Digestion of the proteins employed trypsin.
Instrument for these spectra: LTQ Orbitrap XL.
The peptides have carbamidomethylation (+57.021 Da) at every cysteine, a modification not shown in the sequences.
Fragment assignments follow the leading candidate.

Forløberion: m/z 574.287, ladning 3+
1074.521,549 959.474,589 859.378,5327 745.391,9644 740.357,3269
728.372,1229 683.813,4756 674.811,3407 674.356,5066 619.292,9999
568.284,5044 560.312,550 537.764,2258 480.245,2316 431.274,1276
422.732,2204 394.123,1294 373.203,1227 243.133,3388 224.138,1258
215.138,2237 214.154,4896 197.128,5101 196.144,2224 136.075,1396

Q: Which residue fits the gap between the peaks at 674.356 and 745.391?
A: For a gap of 71.035, the match is alanine (A), with residue mass 71.037.

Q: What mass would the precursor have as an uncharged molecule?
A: A neutral mass of 1719.839 Da follows from (m/z − 1.00728) × 3.

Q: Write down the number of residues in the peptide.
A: Length: 14 residues.

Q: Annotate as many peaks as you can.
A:
619.292 → y10^2+
745.391 → y6
859.378 → b7-H2O
674.356 → y5
568.284 → precursor-H2O^3+
214.154 → a2
683.813 → y11^2+
674.811 → y11-H2O^2+
243.133 → internal LE
740.357 → y12^2+
480.245 → y8^2+
537.764 → y9^2+
215.138 → internal LE-CO
422.732 → y7^2+
136.075 → immonium Y
394.123 → internal YDD
431.274 → y3
224.138 → b2-H2O
728.372 → y6-NH3
373.203 → y6^2+
959.474 → y8
560.312 → y4
1074.521 → y9

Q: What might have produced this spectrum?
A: QLLEYDDVANEQRK
Match confidence: 99%
Not ruled out: n/a

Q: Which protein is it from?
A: Protein translocase subunit SecA (secA, Q88N69), residues 644 to 657.